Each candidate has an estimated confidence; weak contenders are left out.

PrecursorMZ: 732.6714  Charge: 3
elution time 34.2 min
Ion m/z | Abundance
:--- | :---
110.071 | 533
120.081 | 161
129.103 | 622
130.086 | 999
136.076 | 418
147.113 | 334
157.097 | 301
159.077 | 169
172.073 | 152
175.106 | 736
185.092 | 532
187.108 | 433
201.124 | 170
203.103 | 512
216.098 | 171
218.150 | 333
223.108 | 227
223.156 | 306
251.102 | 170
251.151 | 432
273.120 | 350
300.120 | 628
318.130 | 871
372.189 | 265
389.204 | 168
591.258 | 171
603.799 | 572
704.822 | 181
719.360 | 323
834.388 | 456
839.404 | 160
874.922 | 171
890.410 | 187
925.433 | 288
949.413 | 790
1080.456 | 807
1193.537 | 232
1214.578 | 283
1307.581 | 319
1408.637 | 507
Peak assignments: 147.113 -> y1 | 218.150 -> y2 | 591.258 -> y5 | 719.360 -> y6 | 834.388 -> y7 | 949.413 -> y8 | 1080.456 -> y9 | 1193.537 -> y10 | 1307.581 -> y11 | 1408.637 -> y12 | 704.822 -> y12(2+) | 890.410 -> y16(2+) | 203.103 -> b2 | 318.130 -> b3 | 129.103 -> y1-H2O | 130.086 -> y1-NH3 | 201.124 -> y2-NH3 | 185.092 -> b2-H2O | 300.120 -> b3-H2O | 175.106 -> a2 | 159.077 -> int TG | 172.073 -> int GN | 216.098 -> int TN | 273.120 -> int TGN | 372.189 -> int VTGN
Interpretation: TTDVTGNVTNIMN(+0.98)DKDEEAK [99%]
Chemical formula: C88H146N24O39S | Share of listed intensity explained: 70% | Neutral mass: 2194.992 Da | Residues the ladder does not order: T5-V8, D16-E18

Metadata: Sample species: Triticum aestivum. Experimental condition: material: protoplasts; genotype: transient expression of TaSGT1-GFP; treatment: bait TaSGT1-GFP; time: 16 h after transfection; extract: immunoprecipitation eluate. Proteins were cut into peptides with trypsin. Fragmentation mode: HCD.